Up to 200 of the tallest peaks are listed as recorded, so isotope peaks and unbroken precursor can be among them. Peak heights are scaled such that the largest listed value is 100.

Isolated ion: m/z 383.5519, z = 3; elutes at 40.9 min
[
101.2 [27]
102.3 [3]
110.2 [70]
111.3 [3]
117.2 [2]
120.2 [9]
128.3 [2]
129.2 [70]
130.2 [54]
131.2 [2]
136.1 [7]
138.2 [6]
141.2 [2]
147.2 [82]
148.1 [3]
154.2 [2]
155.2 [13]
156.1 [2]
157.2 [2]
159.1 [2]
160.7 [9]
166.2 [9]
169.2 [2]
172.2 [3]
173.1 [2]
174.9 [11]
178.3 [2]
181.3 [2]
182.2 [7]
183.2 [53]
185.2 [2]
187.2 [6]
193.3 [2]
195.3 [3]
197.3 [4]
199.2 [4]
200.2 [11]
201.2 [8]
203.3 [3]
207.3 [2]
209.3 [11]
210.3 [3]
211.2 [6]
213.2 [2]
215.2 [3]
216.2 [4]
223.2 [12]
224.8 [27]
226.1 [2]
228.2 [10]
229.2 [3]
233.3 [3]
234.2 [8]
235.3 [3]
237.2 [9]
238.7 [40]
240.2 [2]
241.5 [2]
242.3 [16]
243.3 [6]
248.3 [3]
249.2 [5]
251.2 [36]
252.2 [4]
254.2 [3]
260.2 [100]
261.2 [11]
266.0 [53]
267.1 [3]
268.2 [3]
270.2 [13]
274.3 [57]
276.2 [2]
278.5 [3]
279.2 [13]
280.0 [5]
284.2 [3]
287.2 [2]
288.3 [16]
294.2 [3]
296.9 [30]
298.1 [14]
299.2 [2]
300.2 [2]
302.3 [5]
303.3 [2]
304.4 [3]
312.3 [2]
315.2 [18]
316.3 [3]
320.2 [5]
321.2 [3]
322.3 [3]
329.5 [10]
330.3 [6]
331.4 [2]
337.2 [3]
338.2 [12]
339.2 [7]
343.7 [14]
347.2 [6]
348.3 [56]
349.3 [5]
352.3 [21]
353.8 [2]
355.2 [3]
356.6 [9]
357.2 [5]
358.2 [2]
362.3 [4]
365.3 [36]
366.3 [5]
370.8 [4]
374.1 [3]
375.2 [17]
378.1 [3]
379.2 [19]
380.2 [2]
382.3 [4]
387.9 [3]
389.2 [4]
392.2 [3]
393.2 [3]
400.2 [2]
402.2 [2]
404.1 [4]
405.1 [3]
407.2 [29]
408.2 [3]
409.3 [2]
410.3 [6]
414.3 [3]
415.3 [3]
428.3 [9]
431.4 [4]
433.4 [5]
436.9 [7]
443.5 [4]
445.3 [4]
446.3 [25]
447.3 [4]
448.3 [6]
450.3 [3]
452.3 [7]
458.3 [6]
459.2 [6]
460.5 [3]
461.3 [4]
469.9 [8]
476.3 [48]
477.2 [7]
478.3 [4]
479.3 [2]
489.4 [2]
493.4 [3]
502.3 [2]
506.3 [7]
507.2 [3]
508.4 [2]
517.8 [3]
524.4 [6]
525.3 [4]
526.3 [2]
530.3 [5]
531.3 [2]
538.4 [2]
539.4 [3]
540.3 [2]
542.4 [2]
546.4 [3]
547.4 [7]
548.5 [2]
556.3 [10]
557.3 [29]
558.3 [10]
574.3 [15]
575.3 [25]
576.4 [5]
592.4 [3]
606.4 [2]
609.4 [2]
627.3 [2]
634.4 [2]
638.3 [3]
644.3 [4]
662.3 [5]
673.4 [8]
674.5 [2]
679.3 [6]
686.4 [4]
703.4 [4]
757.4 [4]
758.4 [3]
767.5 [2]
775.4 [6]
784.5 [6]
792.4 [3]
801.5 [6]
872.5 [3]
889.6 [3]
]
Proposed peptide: PLHQVQADLK
Match probability: 0.80
Runners-up: PIHQVQADLK (0.15)
Matched peaks for the leading candidate: [(110.2, "immonium H"), (129.2, "y1-18"), (147.2, "y1"), (174.9, "b3^2"), (183.2, "a2"), (211.2, "b2"), (238.7, "b4^2"), (242.3, "y2-18"), (260.2, "y2"), (288.3, "b5^2"), (348.3, "b3"), (352.3, "b6^2"), (375.2, "y3"), (428.3, "y4-18"), (446.3, "y4"), (447.3, "y4 iso1"), (469.9, "y8^2"), (476.3, "b4"), (477.2, "b4 iso1"), (557.3, "y5-17 or b5-18"), (574.3, "y5"), (575.3, "b5"), (576.4, "b5 iso1"), (673.4, "y6"), (674.5, "y6 iso1"), (703.4, "b6"), (801.5, "y7")]

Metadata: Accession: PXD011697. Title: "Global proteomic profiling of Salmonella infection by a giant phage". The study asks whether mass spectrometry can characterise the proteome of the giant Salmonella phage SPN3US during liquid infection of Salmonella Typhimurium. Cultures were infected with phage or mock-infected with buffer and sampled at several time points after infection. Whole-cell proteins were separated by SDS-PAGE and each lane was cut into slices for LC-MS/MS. Recorded for this sample: organism: Salmonella enterica serovar Typhimurium; material: cells; medium: M9CA medium with glucose. The peptides result from digestion with trypsin. Spectra from Orbitrap Fusion Lumos. Low-resolution MS/MS; allow 0.5 m/z on fragment masses.